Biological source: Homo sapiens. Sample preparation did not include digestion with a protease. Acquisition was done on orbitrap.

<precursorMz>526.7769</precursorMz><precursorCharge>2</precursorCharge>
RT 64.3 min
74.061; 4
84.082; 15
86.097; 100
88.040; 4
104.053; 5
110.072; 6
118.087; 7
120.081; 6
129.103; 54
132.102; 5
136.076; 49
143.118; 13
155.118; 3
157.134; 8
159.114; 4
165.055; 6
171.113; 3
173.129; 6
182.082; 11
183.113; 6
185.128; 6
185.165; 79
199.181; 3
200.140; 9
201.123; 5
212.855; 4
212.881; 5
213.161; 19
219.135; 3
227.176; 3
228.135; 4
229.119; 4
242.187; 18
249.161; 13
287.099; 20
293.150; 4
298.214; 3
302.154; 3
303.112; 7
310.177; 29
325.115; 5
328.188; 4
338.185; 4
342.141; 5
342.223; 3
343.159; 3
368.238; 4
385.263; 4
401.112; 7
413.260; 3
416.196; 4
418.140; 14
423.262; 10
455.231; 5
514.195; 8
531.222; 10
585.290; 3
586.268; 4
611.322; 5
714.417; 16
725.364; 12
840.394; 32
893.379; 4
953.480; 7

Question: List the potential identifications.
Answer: VLDNGMLKY
Probability correct: 0.99

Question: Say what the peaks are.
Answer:
84.082  imm(K-NH3)
86.097  imm(L/I)
88.040  imm(D)
104.053  imm(M)
136.076  imm(Y)
182.082  y1
185.165  a2
201.123  int. LD-CO
213.161  b2
229.119  int. LD
242.187  int. LK
287.099  int. DNG
293.150  y2-NH3
302.154  int. GML
303.112  int. NGM
310.177  y2
328.188  b3
416.196  int. NGML
418.140  int. DNGM
423.262  y3
611.322  y5
725.364  y6
840.394  y7
953.480  y8

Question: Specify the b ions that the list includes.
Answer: b2 and b3.

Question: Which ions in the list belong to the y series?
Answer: y1, y2, y3, y5, y6, y7 and y8.

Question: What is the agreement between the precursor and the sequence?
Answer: By calculation the m/z is 526.7759, which means an error of +1.9 ppm.

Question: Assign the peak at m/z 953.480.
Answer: m/z 953.480 is assigned as y8, that is, the last 8 residues (LDNGMLKY), charge 1+.